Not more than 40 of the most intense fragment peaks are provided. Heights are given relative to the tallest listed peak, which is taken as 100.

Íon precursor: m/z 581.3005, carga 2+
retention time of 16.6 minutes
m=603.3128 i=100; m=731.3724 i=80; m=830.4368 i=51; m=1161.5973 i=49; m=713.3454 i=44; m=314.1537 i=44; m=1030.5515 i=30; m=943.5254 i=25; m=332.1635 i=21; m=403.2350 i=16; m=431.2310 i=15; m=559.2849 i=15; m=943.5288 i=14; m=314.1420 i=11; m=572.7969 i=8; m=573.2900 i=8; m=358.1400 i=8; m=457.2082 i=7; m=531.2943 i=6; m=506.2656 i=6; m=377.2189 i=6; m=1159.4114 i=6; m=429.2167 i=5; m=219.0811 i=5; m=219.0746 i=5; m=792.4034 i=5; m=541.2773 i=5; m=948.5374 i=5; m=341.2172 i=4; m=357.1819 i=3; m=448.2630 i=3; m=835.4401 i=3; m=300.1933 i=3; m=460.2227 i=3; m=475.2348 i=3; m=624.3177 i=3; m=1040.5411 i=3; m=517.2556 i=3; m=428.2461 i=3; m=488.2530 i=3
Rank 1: MSLVQPEMVK
P(correct): 99%
Modifications: none | Intensity explained: 78% | From protein: Membrane protein insertase YidC (yidC, B2URJ4) | Position in protein: 424-433 | Species: Akkermansia muciniphila | Neutral mass: 1160.586 Da
Peak labels: 377.2189 = y3+; 506.2656 = y4+; 603.3128 = y5+; 731.3724 = y6+; 830.4368 = y7+; 943.5288 = y8+; 1030.5515 = y9+; 219.0811 = b2+; 332.1635 = b3+; 431.2310 = b4+; 559.2849 = b5+; 488.2530 = y4-H2O+; 357.1819 = y6-H2O++; 314.1537 = b3-H2O+; 541.2773 = b5-H2O+; 403.2350 = a4+; 531.2943 = a5+; 572.7969 = p-NH3++; 1161.5973 = p+; 341.2172 = int. LVQ; 358.1400 = int. PEM; 428.2461 = int. SLVQ; 457.2082 = int. PEMV

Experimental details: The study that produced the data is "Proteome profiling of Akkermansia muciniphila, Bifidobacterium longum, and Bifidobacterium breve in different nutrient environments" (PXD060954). Sample: Akkermansia muciniphila ATCC BAA-835. The sample: strain: ATCC BAA-835; treatment: monoculture; medium: BHI base medium; material: cell pellet; time: 24 h. Proteolytic enzyme: trypsin. Data were collected on timsTOF Pro.